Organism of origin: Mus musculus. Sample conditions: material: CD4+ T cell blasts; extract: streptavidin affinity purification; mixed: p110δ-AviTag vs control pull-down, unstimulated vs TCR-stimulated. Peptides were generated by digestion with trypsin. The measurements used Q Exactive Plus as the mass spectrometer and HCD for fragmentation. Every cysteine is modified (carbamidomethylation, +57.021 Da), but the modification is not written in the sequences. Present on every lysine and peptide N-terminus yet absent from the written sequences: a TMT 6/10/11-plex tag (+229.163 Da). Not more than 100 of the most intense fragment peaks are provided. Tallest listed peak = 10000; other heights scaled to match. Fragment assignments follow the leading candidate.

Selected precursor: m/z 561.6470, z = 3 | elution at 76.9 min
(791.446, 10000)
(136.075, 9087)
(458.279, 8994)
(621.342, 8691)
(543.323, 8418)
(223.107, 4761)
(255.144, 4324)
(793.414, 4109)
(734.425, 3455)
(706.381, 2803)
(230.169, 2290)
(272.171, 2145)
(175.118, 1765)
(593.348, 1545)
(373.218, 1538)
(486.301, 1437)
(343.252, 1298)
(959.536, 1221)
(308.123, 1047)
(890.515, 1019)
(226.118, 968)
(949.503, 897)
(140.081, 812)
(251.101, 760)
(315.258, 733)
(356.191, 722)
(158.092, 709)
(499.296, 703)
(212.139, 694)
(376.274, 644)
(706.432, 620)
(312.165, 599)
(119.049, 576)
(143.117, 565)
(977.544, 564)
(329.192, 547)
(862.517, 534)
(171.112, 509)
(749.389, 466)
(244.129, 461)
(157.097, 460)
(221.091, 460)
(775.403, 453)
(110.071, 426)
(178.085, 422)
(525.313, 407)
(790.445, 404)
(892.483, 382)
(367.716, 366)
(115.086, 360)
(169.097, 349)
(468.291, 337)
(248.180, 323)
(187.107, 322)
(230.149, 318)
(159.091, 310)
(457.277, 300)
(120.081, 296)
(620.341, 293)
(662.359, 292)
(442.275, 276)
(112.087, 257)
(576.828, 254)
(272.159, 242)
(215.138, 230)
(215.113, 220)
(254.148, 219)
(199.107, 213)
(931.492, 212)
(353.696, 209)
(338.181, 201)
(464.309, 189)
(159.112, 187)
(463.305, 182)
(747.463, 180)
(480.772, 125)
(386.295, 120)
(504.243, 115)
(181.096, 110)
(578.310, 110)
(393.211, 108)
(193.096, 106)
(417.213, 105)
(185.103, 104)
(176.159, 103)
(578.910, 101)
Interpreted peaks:
mz,ion
175.12,y1+ +R
272.17,y2+ +P
373.22,y3+ +T
486.30,y4+ +L
543.32,y5+ +G
706.38,y6+ +Y
353.70,y6++
793.41,y7+ +S
892.48,y8+ +V
949.50,y9+ +G
343.25,b1+ +L
458.28,b2+ +D
621.34,b3+ +Y
734.43,b4+ +L
791.45,b5+ +G
890.52,b6+ +V
977.54,b7+ +S
158.09,y1-NH3+
255.14,y2-NH3+
356.19,y3-NH3+
468.29,y4-H2O+
525.31,y5-H2O+
775.40,y7-H2O+
931.49,y9-H2O+
959.54,b7-H2O+
315.26,a1+
593.35,a3+
706.43,a4+
862.52,a6+
143.12,LG-CO internal
157.10,GV internal
159.11,VS-CO internal
169.10,VS-H2O internal
171.11,LG internal
181.10,TP-H2O internal
187.11,VS internal
193.10,YG-CO internal
199.11,TP internal
215.14,LT internal
221.09,YG internal
223.11,SY-CO internal
226.12,GVS-H2O internal
244.13,GVS internal
251.10,SY internal
254.15,GLT-H2O internal
272.16,GLT internal
308.12,SYG internal
112.09,R-NH3 immonium
136.08,Y immonium
230.17,whole tag
What it could be: {"LDYLGVSYGLTPR": "confident"}
Modified residues: only the fixed ones | Formula: C75[13C]4H124N17[15N]O22 | Calculated monoisotopic mass: 1681.9242 Da | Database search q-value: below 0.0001 | Organism: Mus musculus | Neutral mass: 1681.919 Da | Order taken from the database: none